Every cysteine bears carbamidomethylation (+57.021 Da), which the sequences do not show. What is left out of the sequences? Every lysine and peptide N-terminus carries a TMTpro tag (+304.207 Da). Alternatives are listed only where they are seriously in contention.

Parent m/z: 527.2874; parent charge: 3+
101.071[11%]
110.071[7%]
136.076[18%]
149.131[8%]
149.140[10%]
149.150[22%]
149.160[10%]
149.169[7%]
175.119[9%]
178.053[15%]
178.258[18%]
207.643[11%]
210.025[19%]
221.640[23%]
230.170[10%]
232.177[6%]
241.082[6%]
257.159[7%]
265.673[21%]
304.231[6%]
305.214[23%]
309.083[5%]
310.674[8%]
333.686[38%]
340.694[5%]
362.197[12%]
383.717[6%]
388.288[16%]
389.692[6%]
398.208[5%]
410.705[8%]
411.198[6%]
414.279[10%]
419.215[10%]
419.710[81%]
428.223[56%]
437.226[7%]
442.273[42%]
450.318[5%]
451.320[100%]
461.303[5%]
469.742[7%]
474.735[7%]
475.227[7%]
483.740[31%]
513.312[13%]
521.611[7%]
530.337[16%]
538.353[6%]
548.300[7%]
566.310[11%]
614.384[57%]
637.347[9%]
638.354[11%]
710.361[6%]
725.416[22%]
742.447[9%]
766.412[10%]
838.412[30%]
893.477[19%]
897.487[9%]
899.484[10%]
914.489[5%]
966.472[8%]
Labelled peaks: 451.320 [y1+], 614.384 [y2+], 742.447 [y3+], 914.489 [y5+], 442.273 [b1+], 221.640 [b1++], 513.312 [b2+], 257.159 [b2++], 333.686 [b3++], 362.197 [b4++], 838.412 [b5+], 419.710 [b5++], 966.472 [b6+], 483.740 [b6++], 725.416 [y3-NH3+], 410.705 [b5-H2O++], 474.735 [b6-H2O++], 475.227 [b6-NH3++], 414.279 [a1+], 521.611 [precursor-NH3+++], 101.071 [Q immonium], 110.071 [H immonium], 136.076 [Y immonium], 305.214 [intact tag]
Best candidate: HAH[Oxidation]GDQYK, probable, 90%
Mods: oxidation on H3
Formula: C57[13C]14H108N16[15N]4O20
Monoisotopic mass: 1578.8400 Da
Backbone bonds with an ion: 7 of 7
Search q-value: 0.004
Protein match: Isocitrate dehydrogenase [NADP], mitochondrial (Idh2, P54071)
Position in protein: 173-180
Protein's organism: Mus musculus
Measured neutral mass: 1578.840 Da

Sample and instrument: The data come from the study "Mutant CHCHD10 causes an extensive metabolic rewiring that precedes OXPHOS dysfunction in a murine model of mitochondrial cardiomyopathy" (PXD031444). The sample analysed here came from Mus musculus. The sample: material: heart. Peptides were generated by digestion with trypsin. Fragmentation by HCD; spectra measured on Orbitrap Fusion Lumos.